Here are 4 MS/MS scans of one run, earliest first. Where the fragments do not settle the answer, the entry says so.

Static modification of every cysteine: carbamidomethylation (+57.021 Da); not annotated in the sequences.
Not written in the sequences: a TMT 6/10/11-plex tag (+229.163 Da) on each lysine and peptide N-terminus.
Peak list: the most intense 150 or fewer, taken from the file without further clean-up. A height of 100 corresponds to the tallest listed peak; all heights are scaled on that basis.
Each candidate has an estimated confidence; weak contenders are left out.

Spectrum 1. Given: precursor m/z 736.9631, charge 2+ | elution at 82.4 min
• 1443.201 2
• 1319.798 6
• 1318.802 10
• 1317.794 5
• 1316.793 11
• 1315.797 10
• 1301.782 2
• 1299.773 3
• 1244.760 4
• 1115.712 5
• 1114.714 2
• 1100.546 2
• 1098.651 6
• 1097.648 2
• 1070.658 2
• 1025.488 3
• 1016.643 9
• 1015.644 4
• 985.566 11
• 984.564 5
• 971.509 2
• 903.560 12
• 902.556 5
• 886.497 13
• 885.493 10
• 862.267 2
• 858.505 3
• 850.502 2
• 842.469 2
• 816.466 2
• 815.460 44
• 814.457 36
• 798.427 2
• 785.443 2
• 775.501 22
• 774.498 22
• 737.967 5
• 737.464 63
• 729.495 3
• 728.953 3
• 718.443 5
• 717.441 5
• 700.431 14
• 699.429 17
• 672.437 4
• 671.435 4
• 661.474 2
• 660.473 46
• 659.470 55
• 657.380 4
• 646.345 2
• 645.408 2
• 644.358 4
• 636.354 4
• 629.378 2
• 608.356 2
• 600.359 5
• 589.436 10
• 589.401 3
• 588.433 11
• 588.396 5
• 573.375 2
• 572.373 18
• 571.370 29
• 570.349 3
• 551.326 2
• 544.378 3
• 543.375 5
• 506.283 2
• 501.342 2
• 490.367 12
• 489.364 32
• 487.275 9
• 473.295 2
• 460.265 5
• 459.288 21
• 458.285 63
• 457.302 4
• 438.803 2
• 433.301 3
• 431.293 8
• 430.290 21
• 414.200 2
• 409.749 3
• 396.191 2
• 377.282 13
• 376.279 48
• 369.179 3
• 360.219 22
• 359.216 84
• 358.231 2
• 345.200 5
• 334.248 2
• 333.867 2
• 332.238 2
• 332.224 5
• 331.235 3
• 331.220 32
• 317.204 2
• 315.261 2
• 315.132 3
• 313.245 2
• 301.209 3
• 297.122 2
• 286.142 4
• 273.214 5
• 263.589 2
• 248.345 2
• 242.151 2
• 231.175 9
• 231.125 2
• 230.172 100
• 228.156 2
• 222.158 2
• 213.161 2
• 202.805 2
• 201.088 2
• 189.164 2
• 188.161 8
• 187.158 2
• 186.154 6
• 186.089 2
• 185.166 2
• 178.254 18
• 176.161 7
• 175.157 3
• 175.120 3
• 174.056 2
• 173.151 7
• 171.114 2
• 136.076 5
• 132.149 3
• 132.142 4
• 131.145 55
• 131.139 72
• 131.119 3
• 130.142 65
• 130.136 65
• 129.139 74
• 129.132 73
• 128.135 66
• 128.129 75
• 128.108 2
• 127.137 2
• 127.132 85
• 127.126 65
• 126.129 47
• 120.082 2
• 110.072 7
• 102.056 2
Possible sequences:
1. EVIQN(deam)AVLK | firm, 99%
Chemical formula: C61[13C]8H119N13[15N]2O19
Mass error: +6.8 ppm
Intensity explained: 76%
From protein: Putative septation protein SpoVG (spoVG, B8FY54)
Fragment assignments: 102.056 imm. E, 126.129 reporter, 127.126 reporter, 127.132 reporter, 127.137 reporter, 128.129 reporter, 128.135 reporter, 129.132 reporter, 129.139 reporter, 130.136 reporter, 130.142 reporter, 131.139 reporter, 131.145 reporter, 132.142 reporter 13C, 132.149 reporter 13C, 171.114 int(AV), 185.166 int(VI-CO), 213.161 int(VI), 230.172 cleaved tag, 231.175 cleaved tag 13C, 242.151 int(IQ), 286.142 int(N(deam)AV), 315.132 int(QN(deam)A), 331.220 a1, 332.224 a1 13C, 359.216 b1, 360.219 b1 13C, 376.279 y1, 377.282 y1 13C, 414.200 int(QN(deam)AV), 430.290 a2, 431.293 a2 13C, 458.285 b2, 459.288 b2 13C, 489.364 y2, 490.367 y2 13C, 543.375 a3, 544.378 a3 13C, 571.370 b3, 572.373 b3 13C, 573.375 b3 13C2, 588.433 y3, 659.470 y4, 660.473 y4 13C, 661.474 y4 13C2, 671.435 a4, 699.429 b4, 700.431 b4 13C, 774.498 y5, 814.457 b5, 885.493 b6, 902.556 y6, 984.564 b7, 1015.644 y7, 1097.648 b8, 1114.714 y8

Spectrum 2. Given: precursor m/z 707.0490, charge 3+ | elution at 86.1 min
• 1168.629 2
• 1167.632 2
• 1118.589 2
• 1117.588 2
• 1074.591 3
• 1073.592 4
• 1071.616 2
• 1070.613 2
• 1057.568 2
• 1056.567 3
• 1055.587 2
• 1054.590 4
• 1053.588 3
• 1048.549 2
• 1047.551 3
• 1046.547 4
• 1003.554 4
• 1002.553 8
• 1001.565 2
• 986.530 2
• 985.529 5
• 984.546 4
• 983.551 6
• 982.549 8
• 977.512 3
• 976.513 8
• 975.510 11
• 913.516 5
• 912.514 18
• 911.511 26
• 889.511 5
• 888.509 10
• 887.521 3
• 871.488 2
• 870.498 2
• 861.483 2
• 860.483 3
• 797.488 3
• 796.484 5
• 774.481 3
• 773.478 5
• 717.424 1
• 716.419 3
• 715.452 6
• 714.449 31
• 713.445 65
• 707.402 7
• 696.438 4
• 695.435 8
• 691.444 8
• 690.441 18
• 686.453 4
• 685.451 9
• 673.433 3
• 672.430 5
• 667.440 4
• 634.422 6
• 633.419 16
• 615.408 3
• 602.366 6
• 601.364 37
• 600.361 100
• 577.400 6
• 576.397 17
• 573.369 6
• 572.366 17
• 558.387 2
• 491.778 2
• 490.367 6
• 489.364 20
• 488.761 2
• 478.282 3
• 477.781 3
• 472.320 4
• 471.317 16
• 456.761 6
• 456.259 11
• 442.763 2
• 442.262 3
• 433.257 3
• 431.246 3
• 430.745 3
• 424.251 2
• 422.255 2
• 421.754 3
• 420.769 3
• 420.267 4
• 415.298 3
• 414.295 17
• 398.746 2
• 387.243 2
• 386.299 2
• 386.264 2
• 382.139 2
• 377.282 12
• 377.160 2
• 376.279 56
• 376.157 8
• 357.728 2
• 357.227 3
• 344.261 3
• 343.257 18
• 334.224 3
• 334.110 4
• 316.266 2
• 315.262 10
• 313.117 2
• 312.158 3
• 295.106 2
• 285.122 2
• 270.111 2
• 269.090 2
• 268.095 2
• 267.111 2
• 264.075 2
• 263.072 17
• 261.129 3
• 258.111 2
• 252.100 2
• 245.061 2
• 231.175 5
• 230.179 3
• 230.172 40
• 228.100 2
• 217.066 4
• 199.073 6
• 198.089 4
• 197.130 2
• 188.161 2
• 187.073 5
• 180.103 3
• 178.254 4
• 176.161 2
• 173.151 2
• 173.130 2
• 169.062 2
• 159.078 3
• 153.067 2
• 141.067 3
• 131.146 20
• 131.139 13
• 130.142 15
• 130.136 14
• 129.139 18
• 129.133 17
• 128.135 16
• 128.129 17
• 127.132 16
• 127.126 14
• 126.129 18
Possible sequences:
1. IAGELM(ox)DAANN(-nh3)TGGSIK | fair, 65%
2. IAGELM(ox)DAAN(-nh3)NTGGSIK | speculative, 5%
Too few site-determining ions to place the modification firmly.
Fragment assignments for the leading candidate: 126.129 reporter, 127.126 reporter, 127.132 reporter, 128.129 reporter, 128.135 reporter, 129.133 reporter, 129.139 reporter, 130.136 reporter, 130.142 reporter, 131.139 reporter, 131.146 reporter, 141.067 int(TG-H2O), 159.078 int(TG), 169.062 int(GE-H2O), 187.073 int(GE), 199.073 int(N(-nh3)T), 230.172 cleaved tag, 231.175 cleaved tag 13C, 258.111 int(AGE), 261.129 int(LM(ox)), 263.072 int(M(ox)D), 264.075 int(M(ox)D) 13C, 295.106 int(NN(-nh3)T-H2O), 313.117 int(NN(-nh3)T), 315.262 a1, 316.266 a1 13C, 334.110 int(M(ox)DA), 343.257 b1, 344.261 b1 13C, 376.157 int(LM(ox)D), 376.279 y1, 377.160 int(LM(ox)D) 13C, 377.282 y1 13C, 386.299 a2, 387.243 y6-H2O++, 414.295 b2, 415.298 b2 13C, 471.317 b3, 472.320 b3 13C, 489.364 y2, 490.367 y2 13C, 558.387 y3-H2O, 572.366 a4, 573.369 a4 13C, 576.397 y3, 577.400 y3 13C, 600.361 b4, 601.364 b4 13C, 602.366 b4 13C2, 615.408 y4-H2O, 633.419 y4, 634.422 y4 13C, 672.430 y5-H2O, 673.433 y5-H2O 13C, 685.451 a5, 686.453 a5 13C, 690.441 y5, 691.444 y5 13C, 695.435 b5-H2O, 696.438 b5-H2O 13C, 713.445 b5, 714.449 b5 13C, 715.452 b5 13C2, 773.478 y6-H2O, 774.481 y6-H2O 13C, 796.484 b6-CH4SO, 797.488 b6-CH4SO 13C, 860.483 b6, 861.483 b6 13C, 870.498 y7-H2O, 871.488 y7-NH3, 888.509 y7, 889.511 y7 13C, 911.511 b7-CH4SO, 912.514 b7-CH4SO 13C, 913.516 b7-CH4SO 13C2, 975.510 b7, 976.513 b7 13C, 977.512 b7 13C2, 982.549 b8-CH4SO, 983.551 b8-CH4SO 13C, 985.529 y8-NH3, 986.530 y8-NH3 13C, 1002.553 y8, 1003.554 y8 13C, 1046.547 b8, 1047.551 b8 13C, 1048.549 b8 13C2, 1053.588 b9-CH4SO, 1054.590 b9-CH4SO 13C, 1055.587 b9-CH4SO 13C2, 1056.567 y9-NH3, 1057.568 y9-NH3 13C, 1073.592 y9, 1074.591 y9 13C, 1117.588 b9, 1118.589 b9 13C, 1167.632 b10-CH4SO, 1168.629 b10-CH4SO 13C

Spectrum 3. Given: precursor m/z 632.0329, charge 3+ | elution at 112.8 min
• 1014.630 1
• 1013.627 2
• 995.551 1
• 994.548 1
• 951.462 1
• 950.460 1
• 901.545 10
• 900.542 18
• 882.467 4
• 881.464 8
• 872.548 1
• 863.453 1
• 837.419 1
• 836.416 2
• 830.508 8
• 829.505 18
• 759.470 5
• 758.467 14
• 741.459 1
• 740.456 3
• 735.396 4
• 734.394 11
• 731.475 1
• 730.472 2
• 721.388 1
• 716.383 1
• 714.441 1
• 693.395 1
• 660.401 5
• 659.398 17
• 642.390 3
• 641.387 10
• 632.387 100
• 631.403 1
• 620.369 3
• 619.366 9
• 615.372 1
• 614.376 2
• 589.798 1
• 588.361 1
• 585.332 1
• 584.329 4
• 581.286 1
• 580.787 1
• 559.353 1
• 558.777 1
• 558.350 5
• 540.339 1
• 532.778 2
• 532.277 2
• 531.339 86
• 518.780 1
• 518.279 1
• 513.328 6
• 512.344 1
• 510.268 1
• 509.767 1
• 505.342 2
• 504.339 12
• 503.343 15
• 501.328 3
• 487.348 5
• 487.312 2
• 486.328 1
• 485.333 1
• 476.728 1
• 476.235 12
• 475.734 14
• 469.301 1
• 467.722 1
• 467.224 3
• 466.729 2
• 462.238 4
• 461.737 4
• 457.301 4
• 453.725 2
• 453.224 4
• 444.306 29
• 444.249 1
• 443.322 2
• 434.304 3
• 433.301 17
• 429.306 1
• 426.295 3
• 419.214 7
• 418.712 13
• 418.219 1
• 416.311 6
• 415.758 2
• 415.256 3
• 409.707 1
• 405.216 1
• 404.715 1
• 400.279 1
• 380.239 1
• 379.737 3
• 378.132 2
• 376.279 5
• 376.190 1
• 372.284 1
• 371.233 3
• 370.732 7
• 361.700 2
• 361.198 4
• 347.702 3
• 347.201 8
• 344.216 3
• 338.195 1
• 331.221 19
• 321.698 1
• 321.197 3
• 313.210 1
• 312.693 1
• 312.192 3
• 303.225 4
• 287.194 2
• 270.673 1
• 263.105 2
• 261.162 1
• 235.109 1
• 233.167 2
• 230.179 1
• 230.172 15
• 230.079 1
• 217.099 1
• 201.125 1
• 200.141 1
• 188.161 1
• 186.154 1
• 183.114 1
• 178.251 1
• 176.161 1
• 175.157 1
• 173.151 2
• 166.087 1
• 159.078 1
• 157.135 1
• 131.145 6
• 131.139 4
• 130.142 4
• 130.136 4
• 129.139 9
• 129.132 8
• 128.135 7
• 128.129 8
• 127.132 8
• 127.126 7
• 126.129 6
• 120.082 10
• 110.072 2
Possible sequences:
1. NITTVAALFDDAGK | firm, 99%
Chemical formula: C79[13C]8H142N18[15N]2O26
Mass error: +8.2 ppm
Intensity explained: 42%
From protein: Peptidoglycan-binding LysM (Dhaf_2242, B8FSR2)
Termini: one end was not made by the enzyme
Fragment assignments: 120.082 imm. F, 126.129 reporter, 127.126 reporter, 127.132 reporter, 128.129 reporter, 128.135 reporter, 129.132 reporter, 129.139 reporter, 130.136 reporter, 130.142 reporter, 131.139 reporter, 131.145 reporter, 230.172 cleaved tag, 344.216 b1, 376.190 int(LFD), 376.279 y1, 378.132 int(FDD), 415.256 int(ITTV), 429.306 a2, 433.301 y2, 434.304 y2 13C, 457.301 b2, 486.328 y3-H2O, 487.312 y3-NH3, 504.339 y3, 505.342 y3 13C, 540.339 b3-H2O, 558.350 b3, 559.353 b3 13C, 619.366 y4, 620.369 y4 13C, 631.403 a4, 641.387 b4-H2O, 642.390 b4-H2O 13C, 659.398 b4, 660.401 b4 13C, 716.383 y5-H2O, 730.472 a5, 731.475 a5 13C, 734.394 y5, 735.396 y5 13C, 740.456 b5-H2O, 741.459 b5-H2O 13C, 758.467 b5, 759.470 b5 13C, 829.505 b6, 830.508 b6 13C, 863.453 y6-H2O, 872.548 a7, 881.464 y6, 882.467 y6 13C, 900.542 b7, 901.545 b7 13C, 994.548 y7, 995.551 y7 13C, 1013.627 b8, 1014.630 b8 13C

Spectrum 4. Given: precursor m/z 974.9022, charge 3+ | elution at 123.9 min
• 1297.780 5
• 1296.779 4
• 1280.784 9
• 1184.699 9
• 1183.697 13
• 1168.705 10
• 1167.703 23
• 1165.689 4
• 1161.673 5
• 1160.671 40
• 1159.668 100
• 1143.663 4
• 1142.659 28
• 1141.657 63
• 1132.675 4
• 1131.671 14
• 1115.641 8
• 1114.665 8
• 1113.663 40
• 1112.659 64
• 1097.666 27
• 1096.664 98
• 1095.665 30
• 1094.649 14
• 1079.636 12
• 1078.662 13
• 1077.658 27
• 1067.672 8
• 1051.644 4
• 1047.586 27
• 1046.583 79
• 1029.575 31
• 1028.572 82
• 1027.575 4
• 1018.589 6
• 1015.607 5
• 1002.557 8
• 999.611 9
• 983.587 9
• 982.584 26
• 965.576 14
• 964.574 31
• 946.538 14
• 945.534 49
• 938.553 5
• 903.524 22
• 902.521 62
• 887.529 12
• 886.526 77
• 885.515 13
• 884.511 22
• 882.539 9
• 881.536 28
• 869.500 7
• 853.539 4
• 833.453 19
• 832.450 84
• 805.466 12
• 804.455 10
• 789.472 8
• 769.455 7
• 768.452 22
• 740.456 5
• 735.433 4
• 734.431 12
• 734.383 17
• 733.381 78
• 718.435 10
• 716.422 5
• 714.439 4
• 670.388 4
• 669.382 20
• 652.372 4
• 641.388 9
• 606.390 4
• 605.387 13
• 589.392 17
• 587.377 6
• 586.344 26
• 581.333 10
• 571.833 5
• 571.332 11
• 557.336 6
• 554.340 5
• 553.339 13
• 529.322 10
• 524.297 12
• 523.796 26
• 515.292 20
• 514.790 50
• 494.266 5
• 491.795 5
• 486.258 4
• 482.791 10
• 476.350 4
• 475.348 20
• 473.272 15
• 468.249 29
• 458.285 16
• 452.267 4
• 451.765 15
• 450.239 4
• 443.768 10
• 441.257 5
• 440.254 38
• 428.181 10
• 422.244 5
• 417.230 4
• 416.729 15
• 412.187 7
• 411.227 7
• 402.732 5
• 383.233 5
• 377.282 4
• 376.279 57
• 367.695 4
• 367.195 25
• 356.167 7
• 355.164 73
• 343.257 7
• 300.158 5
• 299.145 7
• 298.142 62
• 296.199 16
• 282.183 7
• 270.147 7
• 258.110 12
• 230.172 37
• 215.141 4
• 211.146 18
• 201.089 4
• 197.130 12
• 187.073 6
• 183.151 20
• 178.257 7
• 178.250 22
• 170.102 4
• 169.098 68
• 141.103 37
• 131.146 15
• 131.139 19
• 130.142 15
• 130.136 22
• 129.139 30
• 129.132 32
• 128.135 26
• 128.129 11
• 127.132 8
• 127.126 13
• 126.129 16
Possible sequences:
1. LDAGM(ox)VLTLPAEGLLAP(ox)LPAENVK | speculative, 20%
2. LDAGM(ox)VLTLPAEGLLAPLP(ox)AENVK | speculative, 15%
3. LDAGM(ox)VLTLP(ox)AEGLLAPLPAENVK | speculative, 10%
Too few site-determining ions to place the modification firmly.
Fragment assignments for the leading candidate: 126.129 reporter, 127.126 reporter, 127.132 reporter, 128.129 reporter, 128.135 reporter, 129.132 reporter, 129.139 reporter, 130.136 reporter, 130.142 reporter, 131.139 reporter, 131.146 reporter, 141.103 int(PA-CO), 169.098 int(PA), 170.102 int(PA) 13C, 183.151 int(LP-CO), 187.073 int(DA), 197.130 int(LT-H2O), 201.089 int(AE), 211.146 int(LP), 215.141 int(LT), 230.172 cleaved tag, 258.110 int(AEG), 282.183 int(LPA), 298.142 int(PAE), 299.145 int(PAE) 13C, 300.158 int(EGL), 343.257 b1, 355.164 int(PAEG), 356.167 int(PAEG) 13C, 376.279 y1, 377.282 y1 13C, 383.233 int(TLPA), 411.227 int(LPAE), 412.187 int(PAEN), 443.768 y6++, 458.285 b2, 468.249 int(PAEGL), 475.348 y2, 476.350 y2 13C, 491.795 y7-NH3++, 529.322 b3, 581.333 int(PAEGLL), 586.344 b4, 589.392 y3, 669.382 b5-CH4SO, 670.388 b5-CH4SO 13C, 718.435 y4, 733.381 b5, 734.383 b5 13C, 768.452 b6-CH4SO, 769.455 b6-CH4SO 13C, 789.472 y5, 804.455 a6, 832.450 b6, 833.453 b6 13C, 869.500 y6-NH3, 881.536 b7-CH4SO, 882.539 b7-CH4SO 13C, 886.526 y6, 887.529 y6 13C, 945.534 b7, 946.538 b7 13C, 982.584 y7-NH3, 983.587 y7-NH3 13C, 999.611 y7, 1018.589 a8, 1028.572 b8-H2O, 1029.575 b8-H2O 13C, 1046.583 b8, 1047.586 b8 13C, 1094.649 y8-H2O, 1095.665 y19++, 1112.659 y8, 1113.663 y8 13C, 1114.665 y8 13C2, 1131.671 a9, 1132.675 a9 13C, 1141.657 b9-H2O, 1142.659 b9-H2O 13C, 1143.663 b9-H2O 13C2, 1159.668 b9, 1160.671 b9 13C, 1161.673 b9 13C2, 1165.689 y9-H2O, 1183.697 y9, 1184.699 y9 13C, 1296.779 y10, 1297.780 y10 13C

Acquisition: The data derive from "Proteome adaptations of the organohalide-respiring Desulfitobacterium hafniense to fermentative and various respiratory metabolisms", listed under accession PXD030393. The sample analysed here came from Desulfitobacterium hafniense DCB-2. Recorded for this sample: strain: DCB-2; material: cells; extract: OFF-Gel peptide fraction; fraction: 01. Proteolysis was carried out with trypsin. The mass spectrometer used was Orbitrap Fusion Lumos, with HCD as the fragmentation method.